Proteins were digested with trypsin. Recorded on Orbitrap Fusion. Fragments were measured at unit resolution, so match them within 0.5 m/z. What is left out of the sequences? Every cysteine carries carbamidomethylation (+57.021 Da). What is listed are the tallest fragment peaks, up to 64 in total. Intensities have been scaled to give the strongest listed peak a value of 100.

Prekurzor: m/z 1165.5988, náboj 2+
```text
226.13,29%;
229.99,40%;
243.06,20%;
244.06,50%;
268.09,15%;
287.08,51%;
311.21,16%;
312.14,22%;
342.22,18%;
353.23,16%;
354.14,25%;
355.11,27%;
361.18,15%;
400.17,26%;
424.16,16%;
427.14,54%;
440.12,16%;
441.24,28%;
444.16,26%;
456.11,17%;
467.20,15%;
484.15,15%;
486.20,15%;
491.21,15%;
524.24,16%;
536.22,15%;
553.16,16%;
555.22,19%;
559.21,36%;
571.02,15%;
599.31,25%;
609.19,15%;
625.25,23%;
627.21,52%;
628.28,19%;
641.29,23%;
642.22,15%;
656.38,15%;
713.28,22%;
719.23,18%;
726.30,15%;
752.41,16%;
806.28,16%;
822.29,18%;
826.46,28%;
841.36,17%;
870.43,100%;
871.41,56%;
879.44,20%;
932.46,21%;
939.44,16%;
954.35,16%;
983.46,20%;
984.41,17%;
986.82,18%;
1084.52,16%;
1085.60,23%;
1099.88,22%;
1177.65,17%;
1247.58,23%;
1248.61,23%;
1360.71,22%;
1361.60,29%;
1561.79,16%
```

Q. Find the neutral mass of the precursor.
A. Result 2329.183 Da; calc: (m/z − 1.00728) × 2.

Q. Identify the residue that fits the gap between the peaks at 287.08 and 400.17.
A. A gap of 113.09 fits leucine or isoleucine (L/I), residue mass 113.08.

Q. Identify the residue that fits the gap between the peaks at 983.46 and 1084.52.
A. It works out to 101.06, which fits threonine (T) (residue mass 101.05).

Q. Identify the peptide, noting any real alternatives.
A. NDGLQNQSILYTLPTLDAEPK (99%)

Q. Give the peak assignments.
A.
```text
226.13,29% y2-H2O;
229.99,40% b2;
243.06,20% n/a;
244.06,50% y2;
268.09,15% n/a;
287.08,51% b3;
311.21,16% n/a;
312.14,22% n/a;
342.22,18% n/a;
353.23,16% n/a;
354.14,25% n/a;
355.11,27% y3-H2O;
361.18,15% n/a;
400.17,26% b4;
424.16,16% n/a;
427.14,54% y4-NH3;
440.12,16% n/a;
441.24,28% n/a;
444.16,26% y4;
456.11,17% n/a;
467.20,15% n/a;
484.15,15% n/a;
486.20,15% n/a;
491.21,15% n/a;
524.24,16% n/a;
536.22,15% n/a;
553.16,16% n/a;
555.22,19% n/a;
559.21,36% y5;
571.02,15% n/a;
599.31,25% n/a;
609.19,15% n/a;
625.25,23% b6-NH3;
627.21,52% n/a;
628.28,19% n/a;
641.29,23% n/a;
642.22,15% b6;
656.38,15% n/a;
713.28,22% n/a;
719.23,18% n/a;
726.30,15% n/a;
752.41,16% n/a;
806.28,16% n/a;
822.29,18% n/a;
826.46,28% n/a;
841.36,17% n/a;
870.43,100% y8;
871.41,56% y8 iso1;
879.44,20% n/a;
932.46,21% n/a;
939.44,16% n/a;
954.35,16% n/a;
983.46,20% y9;
984.41,17% n/a;
986.82,18% n/a;
1084.52,16% y10;
1085.60,23% n/a;
1099.88,22% n/a;
1177.65,17% n/a;
1247.58,23% y11;
1248.61,23% y11 iso1;
1360.71,22% y12;
1361.60,29% n/a;
1561.79,16% n/a
```